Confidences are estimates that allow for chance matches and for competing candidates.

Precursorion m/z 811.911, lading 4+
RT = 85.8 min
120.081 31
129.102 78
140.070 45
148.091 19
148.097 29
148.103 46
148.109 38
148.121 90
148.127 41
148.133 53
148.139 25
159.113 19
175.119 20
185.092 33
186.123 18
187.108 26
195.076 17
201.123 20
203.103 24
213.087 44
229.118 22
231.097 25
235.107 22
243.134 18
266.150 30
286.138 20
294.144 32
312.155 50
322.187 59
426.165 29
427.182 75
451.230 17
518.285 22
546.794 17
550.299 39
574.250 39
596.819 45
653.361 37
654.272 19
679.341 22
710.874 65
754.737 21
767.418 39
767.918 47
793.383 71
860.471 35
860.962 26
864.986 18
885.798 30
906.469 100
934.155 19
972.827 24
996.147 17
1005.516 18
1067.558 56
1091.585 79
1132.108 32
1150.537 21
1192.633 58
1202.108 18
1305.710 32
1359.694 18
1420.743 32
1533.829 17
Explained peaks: 906.469 y(7), 1091.585 y(9), 427.182 b(4)-H2O, 793.383 y(6), 710.874 y(12) 2+, 322.187 y(2), 1192.633 y(10), 1067.558 y(19) 2+, 312.155 b(3)-H2O, 767.918 y(13) 2+ 13C, 596.819 y(10) 2+, 213.087 b(2)-H2O, 767.418 y(13) 2+, 550.299 y(4), 574.250 b(5)-H2O, 653.361 y(11) 2+, 860.471 y(15) 2+, 1420.743 y(12), 1305.710 y(11), 120.081 F immonium, 426.165 int. DFY, 187.108 int. SV, 231.097 b(2), 203.103 a(2), 229.118 int. DL, 679.341 y(5), 754.737 y(20) 3+, 1150.537 b(10)-H2O, 175.119 y(1), 201.123 int. TV, 286.138 int. GDL, 934.155 y(24) 3+, 159.113 int. SV-CO, 1005.516 y(26) 3+, 243.134 int. LE, 186.123 int. KG, 1533.829 y(13), 451.230 y(3)
Match: ETVDFYDLKGDLESVLDLTGKLNEVEFR
Probability correct: 0.99
Calculated monoisotopic mass: 3243.6187 Da
Protein match: Phenylalanine--tRNA ligase beta subunit (pheT, Q8XE32)
Residues: 610-637
Protein's organism: Escherichia coli
Precursor neutral mass: 3243.615 Da

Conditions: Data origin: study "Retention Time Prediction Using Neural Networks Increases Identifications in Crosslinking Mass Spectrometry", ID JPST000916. Biological source: Escherichia coli. Experimental condition: material: Fanconi anaemia monoubiquitin ligase complex; extract: SCX fractionation; fraction: SCX 25 to 28. Peptides were produced with trypsin as the protease. Run on Q Exactive.